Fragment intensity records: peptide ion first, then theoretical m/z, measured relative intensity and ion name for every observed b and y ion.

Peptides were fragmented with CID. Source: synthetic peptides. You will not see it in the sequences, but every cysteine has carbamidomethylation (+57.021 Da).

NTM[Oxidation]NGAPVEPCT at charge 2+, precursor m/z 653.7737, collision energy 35
216.098 1 b2
280.096 2 y2
363.133 1 b3
377.149 12 y3
477.176 1 b4
506.192 20 y4
534.198 1 b5
605.235 63 b6
605.260 63 y5
702.288 100 b7
702.313 100 y6
773.350 1 y7
801.356 30 b8
830.371 1 y8
930.399 17 b9
944.414 1 y9
1027.451 1 b10
1091.450 1 y10
1187.482 1 b11

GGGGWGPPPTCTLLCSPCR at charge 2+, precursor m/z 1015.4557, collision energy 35
335.150 1 y2
415.172 2 b5
432.202 9 y3
472.194 3 b6
519.234 17 y4
569.247 2 b7
634.283 1 y10^2+
666.299 2 b8
679.265 24 y5
682.810 3 y11^2+
731.336 14 y12^2+
763.352 1 b9
779.862 100 y13^2+
792.349 19 y6
808.373 58 y14^2+
864.400 2 b10
905.433 8 y7
929.923 4 y16^2+
958.434 6 y17^2+
986.945 2 y18^2+
1006.481 21 y8
1024.431 1 b11
1125.478 2 b12
1166.511 7 y9
1238.562 6 b13
1267.559 2 y10
1351.646 9 b14
1364.612 12 y11
1461.665 23 y12
1511.677 10 b15
1558.717 17 y13
1598.709 5 b16
1615.739 12 y14
1695.762 1 b17
1855.792 2 b18

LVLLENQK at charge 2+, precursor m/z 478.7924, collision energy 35
147.113 1 y1
213.160 29 b2
259.632 1 y4^2+
275.171 1 y2
326.244 12 b3
372.716 16 y6^2+
389.214 6 y3
422.250 1 y7^2+
439.328 8 b4
518.257 20 y4
568.370 4 b5
631.341 26 y5
682.413 1 b6
744.425 100 y6
810.472 2 b7
843.493 2 y7

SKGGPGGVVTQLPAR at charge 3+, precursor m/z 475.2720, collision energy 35
172.108 2 y3^2+
175.119 2 y1
214.119 1 b5^2+
216.134 8 b2
228.650 3 y4^2+
246.156 1 y2
271.140 1 b7^2+
292.679 6 y5^2+
320.674 6 b8^2+
330.177 1 b4
343.203 100 y6^2+
343.209 100 y3
370.208 17 b9^2+
392.737 23 y7^2+
420.732 21 b10^2+
427.230 2 b5
442.272 3 y8^2+
456.293 39 y4
470.782 1 y9^2+
484.762 11 b11^2+
499.293 1 y10^2+
541.273 41 b7
541.304 41 b12^2+
547.819 1 y11^2+
576.330 1 y12^2+
584.352 30 y5
589.830 1 b13^2+
604.841 4 y13^2+
625.349 3 b14^2+
640.341 30 b8
685.399 37 y6
739.410 19 b9
784.468 9 y7
840.457 4 b10
883.536 1 y8
968.516 1 b11
1081.600 2 b12

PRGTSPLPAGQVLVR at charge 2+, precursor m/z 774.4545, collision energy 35
254.161 17 b2
274.187 3 y2
311.183 2 b3
355.203 2 b7^2+
387.271 6 y3
412.230 3 b4
420.259 6 y8^2+
439.248 3 b9^2+
467.759 1 b10^2+
476.801 2 y9^2+
486.340 7 y4
499.262 11 b5
525.327 4 y10^2+
531.788 22 b11^2+
568.843 4 y11^2+
581.322 25 b12^2+
596.315 3 b6
614.398 6 y5
619.367 1 y12^2+
637.864 14 b13^2+
671.420 16 y6
687.399 8 b14^2+
709.399 53 b7
725.928 14 y14^2+
742.457 32 y7
806.452 3 b8
839.510 100 y8
877.489 9 b9
934.510 7 b10
952.594 11 y9
1049.647 98 y10
1062.569 16 b11
1136.679 26 y11
1161.637 18 b12
1237.726 17 y12
1274.722 13 b13
1294.748 90 y13
1373.790 47 b14
1450.849 1 y14

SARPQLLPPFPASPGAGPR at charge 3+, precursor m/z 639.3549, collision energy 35
229.130 1 y5^2+
270.648 1 b5^2+
272.172 1 y2
277.656 1 y6^2+
315.178 1 b3
321.172 1 y7^2+
327.190 1 b6^2+
329.193 1 y3
356.690 1 y8^2+
383.732 4 b7^2+
400.230 1 y4
405.217 19 y9^2+
412.230 1 b4
432.259 6 b8^2+
457.252 1 y5
480.785 4 b9^2+
527.277 1 y11^2+
540.289 1 b5
554.305 34 y6
554.319 34 b10^2+
575.804 100 y12^2+
602.846 3 b11^2+
632.346 1 y13^2+
653.373 2 b6
681.880 3 b13^2+
688.888 1 y14^2+
712.374 2 y8
730.406 1 b14^2+
752.917 1 y15^2+
758.917 1 b15^2+
766.457 45 b7
801.444 2 y16^2+
809.426 17 y9
822.946 1 b17^2+
863.510 1 b8
871.473 1 b18^2+
879.494 1 y17^2+
956.495 1 y10
960.562 1 b9
1053.548 3 y11
1107.631 9 b10
1150.600 3 y12
1362.753 1 b13
1504.827 1 y15